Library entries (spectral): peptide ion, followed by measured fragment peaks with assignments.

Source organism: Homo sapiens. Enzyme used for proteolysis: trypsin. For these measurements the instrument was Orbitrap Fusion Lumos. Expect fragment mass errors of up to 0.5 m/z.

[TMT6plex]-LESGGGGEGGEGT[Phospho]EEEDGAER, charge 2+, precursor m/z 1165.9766
432.24(100) "y4"
1108.47(76)
1802.40(67)
916.46(55) "b8"
1074.66(42) "y10-H3PO4"
1300.61(38)
917.50(36) "b8 13C"
1126.60(35)
934.42(31) "y8"
1095.28(28)
433.16(27) "y4 13C"
1148.47(27)
1299.51(27) "b13-H3PO4"
1900.16(24)
1318.52(24)
1762.60(22)
805.42(21) "y7"
1801.38(20)
472.39(19) "b2"
1317.37(17)
935.47(17) "y8 13C"
547.29(17) "y5"
787.39(16) "b7 or y7-H2O"
1099.59(15)
676.38(14) "y6"
1429.53(14)
1160.61(14)
1030.48(13) "b10"
1687.46(11)
1031.50(11) "b10 13C"
1086.49(11)
806.48(11) "y7 13C"
973.35(10)
559.29(10) "b3"
1159.49(10) "b11"
730.56(10) "b6"
1558.51(10)
616.38(10) "b4"
1075.67(10) "y10-H3PO4 13C"
1416.53(9)
788.33(9)
1899.15(9)
673.54(9) "b5"
343.36(8) "b1"
1428.60(8) "b14-H3PO4"
677.33(7) "y6 13C"
1820.30(7)
888.62(7) "a8"
1415.30(7)
1784.25(7)
1013.94(7)
1216.50(6) "b12"
974.50(6)
548.20(6) "y5 13C"
1785.09(6)
415.17(6) "y4-NH3"
414.35(6) "y4-H2O"
1447.41(6)
1557.31(5)
1260.40(5) "y12-H3PO4"
1803.73(5)
1783.38(5)
1891.09(5)
1217.82(5)
Posterior probability: 99%

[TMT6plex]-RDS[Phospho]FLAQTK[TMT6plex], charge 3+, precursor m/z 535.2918
451.07(100)
464.85(86) "b5++"
676.39(79) "y4"
605.69(70) "y3 or b8-H2O++"
359.29(65) "b4-H3PO4++"
496.85(64)
477.37(51) "y2"
517.22(44)
526.32(40)
564.44(37) "b7++"
529.44(35) "prec-H2O+++"
515.21(32) "b7-H3PO4++"
376.38(30) "y1"
285.77(24) "b3-H3PO4++"
415.83(21) "b5-H3PO4++"
251.21(19) "b2++"
459.93(14) "y6-H2O++"
401.89(10)
789.55(9) "y5"
588.45(8) "y3-NH3"
587.39(8) "y3-H2O"
334.77(7) "b3++"
414.92(7)
215.26(7)
658.43(5) "y4-H2O"
798.46(5) "b4-NH3"
294.20(5)
230.17(5)
345.30(5)
393.57(5)
667.29(4)
677.62(4)
307.10(4)
659.42(4)
1005.81(4)
936.66(4) "y6"
685.69(3)
350.26(3)
221.14(3)
790.70(3) "y5 13C"
700.41(3)
725.08(3)
303.11(3)
255.34(3)
614.79(3) "b8++"
193.94(2) "b1++"
830.47(2) "b5-H3PO4"
999.62(2) "b6"
901.49(2) "b6-H3PO4"
813.69(2)
223.34(2)
717.47(2) "b4-H3PO4"
1103.71(2) "y7"
172.52(1)
937.83(1) "y6 13C"
718.20(1)
202.42(1)
785.07(1)
813.04(1)
919.62(1)
814.62(1)
233.26(1)
222.01(1)
Posterior probability: 99%

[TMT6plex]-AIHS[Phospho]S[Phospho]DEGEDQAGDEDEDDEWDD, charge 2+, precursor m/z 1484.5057
1387.05(100)
1378.04(74)
1369.34(41) "b22-H3PO4++"
1332.60(30) "b10-H3PO4"
1129.45(23) "b7"
1630.36(22)
1418.56(22)
902.52(22) "b6-H3PO4"
1339.43(18) "y11"
1360.95(18)
1411.55(17)
1387.92(16)
1105.24(16)
1218.49(16) "b20-H3PO4++"
1203.63(15)
1467.04(15)
1538.56(14) "y13"
1298.21(14)
1170.00(13)
1311.37(13)
1234.70(13)
1539.76(12) "y13 13C"
1000.12(12)
1629.37(12)
1840.32(12)
804.56(12)
1167.45(12) "y9"
1263.14(12)
1315.38(12) "b9"
1409.31(11)
1001.29(11)
1801.21(10)
551.34(10) "b3"
620.56(9)
1219.35(9)
1532.75(9)
1253.59(9)
1461.07(9)
1097.03(8)
1558.44(8) "b11"
905.18(8)
1521.13(8)
1802.15(8)
1235.57(8)
1968.55(8) "y17"
1460.25(7)
1606.52(7)
689.51(7)
1032.40(7)
1047.94(7)
925.90(7)
1168.40(7)
1703.56(7) "b14-H3PO4"
1033.39(7)
933.51(7)
1089.33(7)
1839.32(6)
1038.97(6) "b17-H3PO4++"
1146.01(6)
1531.44(6)
1946.88(6)
1704.62(6) "b14-H3PO4 13C"
923.54(6)
604.17(6)
Posterior probability: 99%